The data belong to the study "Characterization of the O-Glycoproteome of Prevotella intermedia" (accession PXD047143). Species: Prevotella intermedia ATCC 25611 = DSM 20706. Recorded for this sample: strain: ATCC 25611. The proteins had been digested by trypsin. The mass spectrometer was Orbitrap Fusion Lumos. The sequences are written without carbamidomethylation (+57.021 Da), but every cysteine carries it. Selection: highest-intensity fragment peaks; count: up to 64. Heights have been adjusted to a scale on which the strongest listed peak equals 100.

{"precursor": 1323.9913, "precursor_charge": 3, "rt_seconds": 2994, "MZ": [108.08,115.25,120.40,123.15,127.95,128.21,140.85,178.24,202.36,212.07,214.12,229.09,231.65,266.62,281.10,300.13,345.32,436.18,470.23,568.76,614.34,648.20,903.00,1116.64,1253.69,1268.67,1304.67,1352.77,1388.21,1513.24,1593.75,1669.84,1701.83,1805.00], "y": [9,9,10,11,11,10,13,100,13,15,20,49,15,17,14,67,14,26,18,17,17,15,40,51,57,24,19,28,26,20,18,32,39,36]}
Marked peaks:
212.07,b2-NH3
229.09,b2
300.13,b3
436.18,int SQYG
470.23,b5
903.00,y18++
1116.64,y11
1253.69,y12
1352.77,y13
1805.00,y18
Best hit: NNALGVSQYGQM(+15.99)TAGSYMYIGPQGIVHGTTITVLNAAR (30%); else NNALGVSQYGQMTAGSYM(+15.99)YIGPQGIVHGTTITVLNAAR (30%); else something unlisted (40%)
Same sequence; the site is what is uncertain.
Measured neutral mass: 3968.952 Da